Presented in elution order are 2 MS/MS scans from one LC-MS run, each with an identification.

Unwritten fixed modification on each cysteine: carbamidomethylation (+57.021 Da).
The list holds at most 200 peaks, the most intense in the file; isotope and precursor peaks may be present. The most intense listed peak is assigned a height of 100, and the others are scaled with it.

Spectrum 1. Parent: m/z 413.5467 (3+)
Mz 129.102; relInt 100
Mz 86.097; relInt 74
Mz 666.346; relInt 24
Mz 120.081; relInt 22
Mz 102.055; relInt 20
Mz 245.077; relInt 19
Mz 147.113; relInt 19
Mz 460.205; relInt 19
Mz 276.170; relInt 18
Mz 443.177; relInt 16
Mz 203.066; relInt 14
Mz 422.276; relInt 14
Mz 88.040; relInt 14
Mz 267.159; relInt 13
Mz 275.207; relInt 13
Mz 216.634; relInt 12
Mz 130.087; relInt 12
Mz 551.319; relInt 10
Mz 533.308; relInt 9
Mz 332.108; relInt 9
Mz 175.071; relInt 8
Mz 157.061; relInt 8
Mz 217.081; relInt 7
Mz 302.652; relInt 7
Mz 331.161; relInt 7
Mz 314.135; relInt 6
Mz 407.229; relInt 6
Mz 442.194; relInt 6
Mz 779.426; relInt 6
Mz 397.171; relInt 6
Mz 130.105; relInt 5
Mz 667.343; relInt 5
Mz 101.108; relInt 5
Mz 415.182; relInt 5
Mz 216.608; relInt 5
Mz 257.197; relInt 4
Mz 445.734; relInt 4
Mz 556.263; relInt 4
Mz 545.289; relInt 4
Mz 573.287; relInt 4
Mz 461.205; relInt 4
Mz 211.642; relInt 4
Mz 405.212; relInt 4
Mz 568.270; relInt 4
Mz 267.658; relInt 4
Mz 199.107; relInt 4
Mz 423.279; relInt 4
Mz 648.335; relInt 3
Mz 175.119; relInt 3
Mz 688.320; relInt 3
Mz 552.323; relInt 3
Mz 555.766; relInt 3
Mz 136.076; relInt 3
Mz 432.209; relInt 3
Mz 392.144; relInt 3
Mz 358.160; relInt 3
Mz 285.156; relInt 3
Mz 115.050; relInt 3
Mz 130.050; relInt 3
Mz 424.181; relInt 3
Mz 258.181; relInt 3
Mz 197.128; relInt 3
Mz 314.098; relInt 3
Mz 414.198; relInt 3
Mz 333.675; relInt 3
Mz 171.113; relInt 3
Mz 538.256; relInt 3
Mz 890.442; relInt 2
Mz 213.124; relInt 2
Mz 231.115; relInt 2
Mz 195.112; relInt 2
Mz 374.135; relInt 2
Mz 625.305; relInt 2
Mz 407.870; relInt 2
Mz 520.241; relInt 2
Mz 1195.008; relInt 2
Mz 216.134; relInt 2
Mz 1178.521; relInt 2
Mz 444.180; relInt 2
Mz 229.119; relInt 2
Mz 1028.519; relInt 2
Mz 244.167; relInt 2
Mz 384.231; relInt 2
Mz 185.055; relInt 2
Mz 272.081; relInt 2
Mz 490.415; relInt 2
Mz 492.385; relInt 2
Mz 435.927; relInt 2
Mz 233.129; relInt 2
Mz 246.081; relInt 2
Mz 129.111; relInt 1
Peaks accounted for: 147.113: y1 | 275.207: y2 | 422.276: y3 | 211.642: y3^2 | 551.319: y4 | 666.346: y5 | 333.675: y5^2 | 779.426: y6 | 555.766: y9^2 | 216.134: b2 | 331.161: b3 | 460.205: b4 | 573.287: b5 | 688.320: b6 | 129.102: y1-H2O | 130.087: y1-NH3 | 257.197: y2-H2O | 258.181: y2-NH3 | 533.308: y4-H2O | 267.159: y4-H2O^2 | 648.335: y5-H2O | 445.734: y7-H2O^2 | 199.107: b2-NH3 | 314.135: b3-NH3 | 442.194: b4-H2O | 443.177: b4-NH3 | 556.263: b5-NH3 | 538.256: b9-NH3^2 | 101.108: a1 | 432.209: a4 | 545.289: a5 | 407.870: precursor-NH3^3 | 175.071: internal SD-CO | 185.055: internal SD-H2O | 203.066: internal SD | 217.081: internal DE-CO | 229.119: internal ID | 245.077: internal DE | 276.170: internal FK | 314.098: internal SDE-H2O | 332.108: internal SDE | 358.160: internal DEI | 374.135: internal DEF-H2O | 392.144: internal DEF | 405.212: internal EFK | 520.241: internal DEFK | 86.097: Imm-L/I | 88.040: Imm-D | 102.055: Imm-E | 120.081: Imm-F | 246.081: internal DE isotope | 267.658: y4-H2O^2 isotope | 423.279: y3 isotope | 444.180: b4-NH3 isotope | 461.205: b4 isotope | 552.323: y4 isotope
Candidate: KSDEIDEFKK
Confidence in the match: 0.99
Modifications: none | Precursor error: -0.6 ppm | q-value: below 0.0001

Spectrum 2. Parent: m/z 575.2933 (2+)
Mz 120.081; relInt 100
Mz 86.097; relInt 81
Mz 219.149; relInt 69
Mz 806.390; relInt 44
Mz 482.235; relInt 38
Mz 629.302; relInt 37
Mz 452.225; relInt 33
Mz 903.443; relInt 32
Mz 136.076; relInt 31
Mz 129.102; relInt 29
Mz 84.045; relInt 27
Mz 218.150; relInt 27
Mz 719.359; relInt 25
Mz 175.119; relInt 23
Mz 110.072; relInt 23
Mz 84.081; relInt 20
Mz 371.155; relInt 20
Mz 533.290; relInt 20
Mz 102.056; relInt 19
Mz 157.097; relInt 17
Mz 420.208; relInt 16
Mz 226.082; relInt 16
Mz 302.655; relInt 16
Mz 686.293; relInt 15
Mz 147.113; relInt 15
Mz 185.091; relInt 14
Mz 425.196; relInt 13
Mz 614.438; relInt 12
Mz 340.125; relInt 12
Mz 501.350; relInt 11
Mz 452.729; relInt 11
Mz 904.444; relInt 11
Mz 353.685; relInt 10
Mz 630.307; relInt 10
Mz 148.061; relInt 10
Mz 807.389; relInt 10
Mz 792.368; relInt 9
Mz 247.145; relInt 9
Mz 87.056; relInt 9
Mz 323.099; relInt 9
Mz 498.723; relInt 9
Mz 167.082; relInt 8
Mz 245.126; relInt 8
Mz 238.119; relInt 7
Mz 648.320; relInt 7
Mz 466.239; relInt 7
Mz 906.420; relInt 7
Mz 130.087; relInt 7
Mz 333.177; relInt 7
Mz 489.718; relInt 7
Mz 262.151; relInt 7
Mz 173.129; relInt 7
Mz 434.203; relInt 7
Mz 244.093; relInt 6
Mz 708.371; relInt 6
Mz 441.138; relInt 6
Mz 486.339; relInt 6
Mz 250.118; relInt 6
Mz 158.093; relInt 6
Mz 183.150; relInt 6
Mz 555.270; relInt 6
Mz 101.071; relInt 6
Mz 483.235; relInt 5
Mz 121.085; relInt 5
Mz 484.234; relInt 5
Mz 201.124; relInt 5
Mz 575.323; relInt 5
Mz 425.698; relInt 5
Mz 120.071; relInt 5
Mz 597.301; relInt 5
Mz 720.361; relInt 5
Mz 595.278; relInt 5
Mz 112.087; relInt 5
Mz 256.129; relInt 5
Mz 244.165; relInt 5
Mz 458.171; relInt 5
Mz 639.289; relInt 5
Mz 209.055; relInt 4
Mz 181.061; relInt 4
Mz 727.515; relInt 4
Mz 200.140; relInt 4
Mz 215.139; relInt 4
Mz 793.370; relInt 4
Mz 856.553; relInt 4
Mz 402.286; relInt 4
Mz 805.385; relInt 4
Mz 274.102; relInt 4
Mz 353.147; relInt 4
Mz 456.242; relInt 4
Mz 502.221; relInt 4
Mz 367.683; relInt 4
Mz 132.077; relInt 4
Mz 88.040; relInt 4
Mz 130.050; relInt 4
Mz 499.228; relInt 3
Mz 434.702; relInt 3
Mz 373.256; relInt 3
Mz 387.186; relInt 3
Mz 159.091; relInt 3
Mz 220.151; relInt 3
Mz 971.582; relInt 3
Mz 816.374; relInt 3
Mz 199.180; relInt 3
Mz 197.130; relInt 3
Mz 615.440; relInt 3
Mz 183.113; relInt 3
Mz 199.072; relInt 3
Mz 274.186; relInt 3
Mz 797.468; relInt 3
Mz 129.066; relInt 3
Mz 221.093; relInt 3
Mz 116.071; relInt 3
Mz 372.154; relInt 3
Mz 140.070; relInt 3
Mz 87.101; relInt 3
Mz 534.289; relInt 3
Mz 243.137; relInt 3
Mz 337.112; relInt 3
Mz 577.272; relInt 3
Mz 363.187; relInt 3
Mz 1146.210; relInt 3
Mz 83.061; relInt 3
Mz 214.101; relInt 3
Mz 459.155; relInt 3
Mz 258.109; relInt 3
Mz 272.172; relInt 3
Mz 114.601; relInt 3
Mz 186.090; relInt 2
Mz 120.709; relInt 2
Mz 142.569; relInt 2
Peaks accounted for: 147.113: y1 | 218.150: y2 | 333.177: y3 | 420.208: y4 | 533.290: y5 | 648.320: y6 | 719.359: y7 | 806.390: y8 | 903.443: y9 | 452.225: y9^2 | 247.145: b2 | 129.102: y1-H2O | 130.087: y1-NH3 | 200.140: y2-H2O | 201.124: y2-NH3 | 219.149: a2 | 157.097: internal PS-CO | 167.082: internal PS-H2O | 185.091: internal PS | 197.130: internal VP | 238.119: internal PSA-H2O | 256.129: internal PSA | 274.102: internal SAD | 371.155: internal PSAD | 387.186: internal SADI | 84.081: Imm-K-NH3 | 86.097: Imm-L/I | 88.040: Imm-D | 120.081: Imm-F | 87.101: Imm-L/I isotope | 121.085: Imm-F isotope | 220.151: a2 isotope | 452.729: y9^2 isotope | 534.289: y5 isotope | 720.361: y7 isotope | 807.389: y8 isotope | 904.444: y9 isotope
Candidate: FVPSADISDAK
Confidence in the match: 0.99
Modifications: none | Precursor error: +0.6 ppm | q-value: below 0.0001

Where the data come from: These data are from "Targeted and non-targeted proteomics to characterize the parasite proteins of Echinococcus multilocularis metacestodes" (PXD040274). The sample originates from Echinococcus multilocularis. Experimental condition: material: metacestode vesicle tissue; method: nanoLC C18, Q Exactive, data-dependent label-free. Proteins were subjected to digestion with trypsin. Ions fragmented via HCD.